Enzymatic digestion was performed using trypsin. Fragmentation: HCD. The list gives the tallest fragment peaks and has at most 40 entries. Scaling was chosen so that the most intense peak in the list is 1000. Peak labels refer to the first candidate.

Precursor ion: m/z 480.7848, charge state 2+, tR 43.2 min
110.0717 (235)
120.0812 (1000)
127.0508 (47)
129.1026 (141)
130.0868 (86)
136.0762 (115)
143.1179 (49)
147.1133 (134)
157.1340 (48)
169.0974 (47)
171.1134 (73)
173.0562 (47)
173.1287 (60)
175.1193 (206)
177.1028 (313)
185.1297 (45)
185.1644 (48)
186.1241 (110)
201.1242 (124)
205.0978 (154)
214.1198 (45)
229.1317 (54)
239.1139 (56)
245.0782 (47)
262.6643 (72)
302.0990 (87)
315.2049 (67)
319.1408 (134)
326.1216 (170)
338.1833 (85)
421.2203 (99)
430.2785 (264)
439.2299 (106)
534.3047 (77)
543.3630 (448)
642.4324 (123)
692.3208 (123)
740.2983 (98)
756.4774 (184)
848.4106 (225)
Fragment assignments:
175.12: y1
430.28: y4
543.36: y5
642.43: y6
756.48: y7
205.10: b2
319.14: b3
229.13: y2-NH3
177.10: a2
157.13: int(IA-CO)
185.13: int(IA)
186.12: int(NV-CO)
214.12: int(NV)
120.08: imm F
Sequences that fit:
1. GFNVIAIAR (prob. 99%)
Mass error: -0.2 ppm | Order not shown by the fragments: G1-F2, A6-A8